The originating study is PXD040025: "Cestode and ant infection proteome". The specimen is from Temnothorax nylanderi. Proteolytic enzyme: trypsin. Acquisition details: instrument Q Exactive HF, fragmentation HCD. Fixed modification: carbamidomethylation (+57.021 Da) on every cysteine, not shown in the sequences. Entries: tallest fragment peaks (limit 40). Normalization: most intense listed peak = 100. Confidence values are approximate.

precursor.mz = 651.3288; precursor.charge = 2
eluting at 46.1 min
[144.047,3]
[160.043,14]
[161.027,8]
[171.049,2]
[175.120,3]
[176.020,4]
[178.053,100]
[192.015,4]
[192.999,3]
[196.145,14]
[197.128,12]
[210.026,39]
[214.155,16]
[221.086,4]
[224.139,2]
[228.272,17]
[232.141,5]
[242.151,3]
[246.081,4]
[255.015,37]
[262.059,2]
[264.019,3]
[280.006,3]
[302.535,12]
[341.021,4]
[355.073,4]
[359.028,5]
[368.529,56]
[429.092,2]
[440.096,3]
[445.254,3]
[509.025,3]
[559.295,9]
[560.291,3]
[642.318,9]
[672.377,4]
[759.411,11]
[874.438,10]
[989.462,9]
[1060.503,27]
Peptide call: QIADDSLNNVGR (99%)
Calculated monoisotopic mass: 1300.6371 Da
Precursor error: +4.5 ppm
Matched intensity: 23%
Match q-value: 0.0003
Peak identities:
| m/z | ion |
|---|---|
| 175.120 | y1 |
| 214.155 | a2 |
| 224.139 | b2-18 |
| 232.141 | y2 |
| 242.151 | b2 |
| 445.254 | y4 |
| 559.295 | y5 |
| 642.318 | prec-18^2+ |
| 672.377 | y6 |
| 759.411 | y7 |
| 874.438 | y8 |
| 989.462 | y9 |
| 1060.503 | y10 |